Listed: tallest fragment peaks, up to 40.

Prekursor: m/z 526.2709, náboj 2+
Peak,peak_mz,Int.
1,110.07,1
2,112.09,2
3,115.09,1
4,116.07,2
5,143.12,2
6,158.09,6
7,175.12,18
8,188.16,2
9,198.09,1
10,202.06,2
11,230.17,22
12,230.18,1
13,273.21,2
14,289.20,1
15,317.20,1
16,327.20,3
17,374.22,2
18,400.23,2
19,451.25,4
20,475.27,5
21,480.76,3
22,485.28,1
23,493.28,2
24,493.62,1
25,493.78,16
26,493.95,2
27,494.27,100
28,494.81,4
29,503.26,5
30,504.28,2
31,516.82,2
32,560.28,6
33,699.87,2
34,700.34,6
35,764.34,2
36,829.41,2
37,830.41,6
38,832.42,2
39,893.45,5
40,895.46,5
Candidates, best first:
1. [TMT6plex]-SGEGM[Oxidation]GIR: secure, 99%
Formula: C39[13C]4H75N12[15N]O15S; Mass error: -5.5 ppm; Matched intensity: 69%; Bonds covered: 6 of 7; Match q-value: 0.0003; Observed mass: 1050.527 Da; Stretches of unproven order: M5-G6
Assignments: 175.12 = y1, 317.20 = b1, 374.22 = b2, 503.26 = b3, 560.28 = b4, 764.34 = b6, 158.09 = y1-NH3, 485.28 = y5-CH4SO, 700.34 = b6-CH4SO, 289.20 = a1, 475.27 = a3, 494.27 = parent-CH4SO++, 112.09 = imm(R-NH3), 230.17 = whole tag

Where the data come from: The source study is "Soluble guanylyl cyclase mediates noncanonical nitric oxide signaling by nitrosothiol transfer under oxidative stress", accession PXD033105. The study covers Mus musculus and Rattus norvegicus. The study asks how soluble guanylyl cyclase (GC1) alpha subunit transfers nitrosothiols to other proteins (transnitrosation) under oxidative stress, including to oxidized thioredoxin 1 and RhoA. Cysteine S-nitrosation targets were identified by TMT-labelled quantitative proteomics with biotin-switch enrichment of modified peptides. Proteolysis: trypsin. Instrument for these spectra: Q Exactive HF.